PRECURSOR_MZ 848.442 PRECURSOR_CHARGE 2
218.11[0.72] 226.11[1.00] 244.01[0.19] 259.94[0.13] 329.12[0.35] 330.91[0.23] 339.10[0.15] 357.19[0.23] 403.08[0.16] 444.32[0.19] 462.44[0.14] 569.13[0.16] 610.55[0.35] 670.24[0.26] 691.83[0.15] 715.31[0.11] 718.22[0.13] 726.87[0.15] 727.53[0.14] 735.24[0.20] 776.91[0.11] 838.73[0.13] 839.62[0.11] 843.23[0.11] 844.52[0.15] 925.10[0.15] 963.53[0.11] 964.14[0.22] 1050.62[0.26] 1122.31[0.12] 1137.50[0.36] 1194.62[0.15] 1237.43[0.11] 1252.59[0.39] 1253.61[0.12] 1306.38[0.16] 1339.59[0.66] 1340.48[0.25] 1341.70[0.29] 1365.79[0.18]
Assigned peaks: {"218.11": "y2", "735.24": "y6", "963.53": "y8", "1050.62": "y9", "1137.50": "y10", "569.13": "y10²⁺", "1252.59": "y11", "1339.59": "y12", "670.24": "y12²⁺", "726.87": "y13²⁺", "244.01": "b3", "357.19": "b4", "444.32": "b5", "1365.79": "b13", "226.11": "b3-H2O", "339.10": "b4-H2O", "715.31": "b8-H2O", "329.12": "a4", "1253.61": "y11 isotope", "1340.48": "y12 isotope"}
Proposed sequence: GSVLSDSSLDKEFIAK
Probability correct: 99%
PTMs: none; Formula: C74H122N18O27; Calculated monoisotopic mass: 1694.8727 Da; Explained intensity: 65%; Cleavages seen: 9 of 15; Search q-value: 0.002; Residues the ladder does not order: G1-V3, L9-D10, K11-F13, A15-K16

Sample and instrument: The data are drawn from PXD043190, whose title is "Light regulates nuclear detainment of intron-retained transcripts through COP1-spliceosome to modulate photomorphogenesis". Species: Arabidopsis thaliana. Sample conditions: genotype: DCS5 overexpression (YFP tag); treatment: immunoprecipitation bait DCS5 (YFP tag). Cleavage enzyme: trypsin. Mass spectrometer: Orbitrap Fusion. Fragmentation method: HCD. Low-resolution MS/MS; allow 0.5 m/z on fragment masses.